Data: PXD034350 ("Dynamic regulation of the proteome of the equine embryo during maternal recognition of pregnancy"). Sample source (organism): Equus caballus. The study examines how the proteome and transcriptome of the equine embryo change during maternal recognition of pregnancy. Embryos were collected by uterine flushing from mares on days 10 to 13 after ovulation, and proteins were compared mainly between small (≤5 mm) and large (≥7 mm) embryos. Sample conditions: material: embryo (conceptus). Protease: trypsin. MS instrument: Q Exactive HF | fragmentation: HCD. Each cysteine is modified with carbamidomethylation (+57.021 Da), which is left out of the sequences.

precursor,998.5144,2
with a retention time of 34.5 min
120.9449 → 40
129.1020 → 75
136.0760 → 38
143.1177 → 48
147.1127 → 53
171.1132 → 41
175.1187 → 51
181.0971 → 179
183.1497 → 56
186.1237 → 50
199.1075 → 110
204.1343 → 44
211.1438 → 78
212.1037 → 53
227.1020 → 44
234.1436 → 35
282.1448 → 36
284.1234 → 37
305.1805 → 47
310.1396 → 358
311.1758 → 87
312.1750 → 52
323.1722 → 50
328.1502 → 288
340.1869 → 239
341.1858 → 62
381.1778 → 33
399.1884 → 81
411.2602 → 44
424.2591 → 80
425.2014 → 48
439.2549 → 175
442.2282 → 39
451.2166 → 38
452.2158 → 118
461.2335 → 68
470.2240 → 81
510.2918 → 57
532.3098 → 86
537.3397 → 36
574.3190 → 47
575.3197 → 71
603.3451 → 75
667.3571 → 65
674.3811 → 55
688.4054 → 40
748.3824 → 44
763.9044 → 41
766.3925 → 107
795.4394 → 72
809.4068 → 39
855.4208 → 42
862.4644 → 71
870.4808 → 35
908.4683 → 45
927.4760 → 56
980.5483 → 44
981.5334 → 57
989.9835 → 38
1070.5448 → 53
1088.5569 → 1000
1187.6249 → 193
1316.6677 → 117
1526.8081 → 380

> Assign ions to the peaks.
y1+ +K: 147.1127
y2+ +S: 234.1436
y3+ +A: 305.1805
y6+ +GGL: 532.3098
y7+ +A: 603.3451
y8+ +A: 674.3811
y10+ +ST: 862.4644
y12+ +PE: 1088.5569
y13+ +V: 1187.6249
y14+ +E: 1316.6677
y16+ +PL: 1526.8081
y16++: 763.9044
y19++ +PTE: 927.4760
b4+: 341.1858
b5+ +E: 470.2240
b8+ +PLE: 809.4068
b9+ +V: 908.4683
y1-H2O+: 129.1020
y12-H2O+: 1070.5448
b4-H2O+: 323.1722
b5-H2O+: 452.2158
a5+: 442.2282
internal GL-CO: 143.1177
internal GL: 171.1132
internal PT-H2O: 181.0971
internal PL-CO: 183.1497
internal PT: 199.1075
internal PL: 211.1438
internal EP: 227.1020
internal PTE-H2O: 310.1396
internal PTE: 328.1502
internal EPL: 340.1869
internal APTE: 399.1884
internal PTEP: 425.2014
internal PLEV: 439.2549

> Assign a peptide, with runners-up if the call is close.
AAPTEPLEVPESTAAGGLASK 99%

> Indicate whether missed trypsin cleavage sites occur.
The peptide contains none.

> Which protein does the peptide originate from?
Triokinase/FMN cyclase (TKFC, A0A9L0T180), residues 352 to 372.

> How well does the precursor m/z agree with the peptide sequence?
The calculated value is m/z 998.5153, and the resulting error is -0.9 ppm.

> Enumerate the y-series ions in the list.
y1, y2, y3, y6, y7, y8, y10, y12, y13, y14, y16 and y19.